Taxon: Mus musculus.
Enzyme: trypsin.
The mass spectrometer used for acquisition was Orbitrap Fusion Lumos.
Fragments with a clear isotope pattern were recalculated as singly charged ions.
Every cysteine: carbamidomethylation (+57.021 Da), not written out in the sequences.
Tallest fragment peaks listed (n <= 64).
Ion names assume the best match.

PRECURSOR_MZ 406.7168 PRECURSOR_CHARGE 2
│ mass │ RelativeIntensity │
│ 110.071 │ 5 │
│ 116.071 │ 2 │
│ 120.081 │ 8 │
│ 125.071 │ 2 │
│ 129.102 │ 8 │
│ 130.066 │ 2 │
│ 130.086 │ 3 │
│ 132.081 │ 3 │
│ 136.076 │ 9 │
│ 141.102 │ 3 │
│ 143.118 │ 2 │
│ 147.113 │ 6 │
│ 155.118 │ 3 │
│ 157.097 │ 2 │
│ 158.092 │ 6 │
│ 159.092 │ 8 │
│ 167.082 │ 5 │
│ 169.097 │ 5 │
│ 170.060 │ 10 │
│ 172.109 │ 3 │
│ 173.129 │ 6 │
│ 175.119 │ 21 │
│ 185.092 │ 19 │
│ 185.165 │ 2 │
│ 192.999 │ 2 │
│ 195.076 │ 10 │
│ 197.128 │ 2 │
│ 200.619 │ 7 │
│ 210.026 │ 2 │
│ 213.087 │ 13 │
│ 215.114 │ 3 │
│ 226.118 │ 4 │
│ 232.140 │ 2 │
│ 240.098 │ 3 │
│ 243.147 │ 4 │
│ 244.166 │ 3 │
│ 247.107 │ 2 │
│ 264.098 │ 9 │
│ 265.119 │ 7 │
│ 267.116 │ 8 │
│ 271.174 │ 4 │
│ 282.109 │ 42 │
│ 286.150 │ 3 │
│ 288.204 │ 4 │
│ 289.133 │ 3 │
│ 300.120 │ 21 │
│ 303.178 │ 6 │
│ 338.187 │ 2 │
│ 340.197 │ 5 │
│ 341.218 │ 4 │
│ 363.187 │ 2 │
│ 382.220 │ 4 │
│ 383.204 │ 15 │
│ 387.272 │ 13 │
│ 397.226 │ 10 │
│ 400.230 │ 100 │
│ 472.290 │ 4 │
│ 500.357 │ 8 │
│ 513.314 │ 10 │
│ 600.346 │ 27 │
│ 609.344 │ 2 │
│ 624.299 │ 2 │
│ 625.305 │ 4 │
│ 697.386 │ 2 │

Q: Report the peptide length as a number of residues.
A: The peptide is 8 residues long.

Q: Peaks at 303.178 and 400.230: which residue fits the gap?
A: The step is 97.052; proline (P) has residue mass 97.053 and matches it.

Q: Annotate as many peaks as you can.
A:
y1+ +R	175.119
y2+ +G	232.140
y3+ +A	303.178
y4+ +P	400.230
y4++	200.619
y5+ +I	513.314
y6+ +S	600.346
b2+ +DP	213.087
b3+ +S	300.120
y1-NH3+	158.092
y2-NH3+	215.114
y3-NH3+	286.150
y4-H2O+	382.220
y4-NH3+	383.204
y7-H2O++	340.197
b2-H2O+	195.076
b3-H2O+	282.109
a2+	185.092
PA-CO internal	141.102
PA internal	169.097
PAG internal	226.118

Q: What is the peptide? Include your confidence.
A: DPSIPAGR
Chance of being right: 99%
Close rivals: none

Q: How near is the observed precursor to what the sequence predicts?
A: Referenced to the computed m/z of 406.7167, the error is +0.3 ppm.